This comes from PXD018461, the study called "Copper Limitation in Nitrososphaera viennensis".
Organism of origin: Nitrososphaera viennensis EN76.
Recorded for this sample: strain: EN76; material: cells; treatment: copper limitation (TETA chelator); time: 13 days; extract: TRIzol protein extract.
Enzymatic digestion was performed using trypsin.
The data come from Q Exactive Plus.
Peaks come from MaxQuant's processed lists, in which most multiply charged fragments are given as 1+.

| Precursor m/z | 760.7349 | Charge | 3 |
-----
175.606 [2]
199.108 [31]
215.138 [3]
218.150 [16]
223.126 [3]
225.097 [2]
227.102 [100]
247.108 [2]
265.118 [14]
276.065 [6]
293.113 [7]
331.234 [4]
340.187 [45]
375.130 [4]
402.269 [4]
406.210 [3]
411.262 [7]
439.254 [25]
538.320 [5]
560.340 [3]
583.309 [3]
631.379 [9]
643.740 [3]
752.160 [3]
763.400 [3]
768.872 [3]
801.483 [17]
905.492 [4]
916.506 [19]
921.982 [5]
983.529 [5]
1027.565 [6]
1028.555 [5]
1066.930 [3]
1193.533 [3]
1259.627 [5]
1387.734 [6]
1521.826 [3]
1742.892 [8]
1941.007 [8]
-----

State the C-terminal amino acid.
K = lysine.

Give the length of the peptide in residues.
Residue count: 22.

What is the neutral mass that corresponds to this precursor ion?
2279.183 Da, found by subtracting 1.00728 from the m/z and multiplying the difference by 3.

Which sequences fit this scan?
PEIVVMSHKEDVDGLASAALAK
ID confidence: 0.99
Alternatives: none found

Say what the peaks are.
199.11: a2; 218.15: y2; 225.10: internal SH; 227.10: b2; 331.23: y3; 340.19: b3; 402.27: y4; 411.26: a4; 439.25: b4; 538.32: b5; 560.34: y6; 631.38: y7; 768.87: b14^2; 801.48: y9; 916.51: y10; 1387.73: y14; 1941.01: y19

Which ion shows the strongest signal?
mz=227.102; ion=b2; description=the first 2 residues (PE), charge 1+

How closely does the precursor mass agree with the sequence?
Against the calculated m/z of 760.7350, the error is -0.1 ppm.